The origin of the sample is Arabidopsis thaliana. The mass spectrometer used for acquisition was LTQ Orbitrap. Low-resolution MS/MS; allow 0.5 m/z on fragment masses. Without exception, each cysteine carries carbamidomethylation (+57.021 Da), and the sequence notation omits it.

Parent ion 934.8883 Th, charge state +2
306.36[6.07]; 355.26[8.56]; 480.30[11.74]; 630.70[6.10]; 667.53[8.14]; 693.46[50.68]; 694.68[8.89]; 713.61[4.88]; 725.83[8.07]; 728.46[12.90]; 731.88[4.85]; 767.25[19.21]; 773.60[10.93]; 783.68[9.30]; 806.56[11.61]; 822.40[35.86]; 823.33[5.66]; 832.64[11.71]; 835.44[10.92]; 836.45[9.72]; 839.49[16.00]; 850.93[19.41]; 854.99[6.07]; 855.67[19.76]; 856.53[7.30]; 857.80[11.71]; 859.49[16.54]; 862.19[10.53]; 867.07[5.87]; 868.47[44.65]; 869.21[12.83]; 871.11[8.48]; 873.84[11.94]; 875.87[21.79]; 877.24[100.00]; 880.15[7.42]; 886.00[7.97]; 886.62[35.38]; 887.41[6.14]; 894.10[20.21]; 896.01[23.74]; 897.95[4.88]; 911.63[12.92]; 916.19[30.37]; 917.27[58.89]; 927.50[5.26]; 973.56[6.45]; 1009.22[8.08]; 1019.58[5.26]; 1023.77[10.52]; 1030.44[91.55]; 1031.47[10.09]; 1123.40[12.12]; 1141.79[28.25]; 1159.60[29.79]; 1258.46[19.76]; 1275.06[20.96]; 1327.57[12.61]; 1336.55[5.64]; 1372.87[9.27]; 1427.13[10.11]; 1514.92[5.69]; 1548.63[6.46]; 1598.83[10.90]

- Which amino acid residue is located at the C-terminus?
  Arginine (R).

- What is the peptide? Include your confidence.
  QPEAANVEGGSTS(+79.97)QEER
Match confidence: 0.95

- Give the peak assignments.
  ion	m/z
b3	355.26
b5-NH3	480.30
b7-NH3	693.46
y5	728.46
y15-H3PO4++	773.60
b8	839.49
y16++	871.11
y7	916.19
y8	973.56
y9	1030.44
y9 M+1	1031.47
b12	1141.79
y10	1159.60
y11	1258.46
y14	1514.92
b15-NH3	1548.63